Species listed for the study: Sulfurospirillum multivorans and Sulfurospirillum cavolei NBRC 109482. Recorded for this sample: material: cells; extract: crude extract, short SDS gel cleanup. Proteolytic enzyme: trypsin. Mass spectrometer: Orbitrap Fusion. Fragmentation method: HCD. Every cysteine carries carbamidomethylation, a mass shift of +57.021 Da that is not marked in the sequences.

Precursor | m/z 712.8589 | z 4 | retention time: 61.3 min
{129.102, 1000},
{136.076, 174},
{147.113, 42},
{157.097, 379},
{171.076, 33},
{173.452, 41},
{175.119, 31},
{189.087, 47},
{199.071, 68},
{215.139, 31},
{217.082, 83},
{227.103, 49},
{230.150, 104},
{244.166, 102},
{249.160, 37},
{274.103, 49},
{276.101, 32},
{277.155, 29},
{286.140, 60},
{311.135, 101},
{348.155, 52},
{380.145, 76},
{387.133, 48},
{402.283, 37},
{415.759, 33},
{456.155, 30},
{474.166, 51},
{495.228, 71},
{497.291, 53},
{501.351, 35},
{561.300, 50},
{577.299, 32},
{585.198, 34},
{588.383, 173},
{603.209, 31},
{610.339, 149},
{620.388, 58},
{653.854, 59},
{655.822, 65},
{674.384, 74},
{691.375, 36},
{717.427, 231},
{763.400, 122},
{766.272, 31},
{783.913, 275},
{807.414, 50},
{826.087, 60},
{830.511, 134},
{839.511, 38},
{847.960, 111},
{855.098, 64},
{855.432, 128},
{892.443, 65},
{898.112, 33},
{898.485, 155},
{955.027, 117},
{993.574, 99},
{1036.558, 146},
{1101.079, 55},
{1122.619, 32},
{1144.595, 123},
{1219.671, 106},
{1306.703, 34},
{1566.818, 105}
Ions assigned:
mz,ion
147.113,y1 +K
402.283,y3 +VR
501.351,y4 +V
588.383,y5 +S
717.427,y6 +E
830.511,y7 +L
415.759,y7^2
993.574,y8 +Y
497.291,y8^2
1122.619,y9 +E
1219.671,y10 +P
610.339,y10^2
1306.703,y11 +S
653.854,y11^2
1566.818,y13 +PY
783.913,y13^2
847.960,y14^2 +K
898.485,y15^2 +T
955.027,y16^2 +I
1036.558,y17^2 +Y
691.375,y17^3
1101.079,y18^2 +E
1144.595,y19^2 +S
763.400,y19^3
826.087,y21^3 +GM
855.098,y22^3 +S
898.112,y23^3 +E
157.097,b2 +GV
286.140,b3 +E
129.102,a2
189.087,int(ES-28)
199.071,int(ES-18)
215.139,int(IT)
217.082,int(ES)
227.103,int(PE)
230.150,int(TK)
249.160,int(YI-28)
274.103,int(ESG)
276.101,int(SGM)
277.155,int(YI)
348.155,int(PYS)
380.145,int(SEY)
136.076,Y immonium
855.432,y22^3 13C
Peptide matches:
- GVESGMSEYITKPYSPEYLESVVRK (confidence 0.99)
Formula: C127H198N30O42S
Theoretical neutral mass: 2847.4001 Da
Precursor error: +2.3 ppm
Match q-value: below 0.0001
Measured neutral mass: 2847.406 Da
Residues the ladder does not order: G1-V2, G5-M6, P13-Y14, V23-R24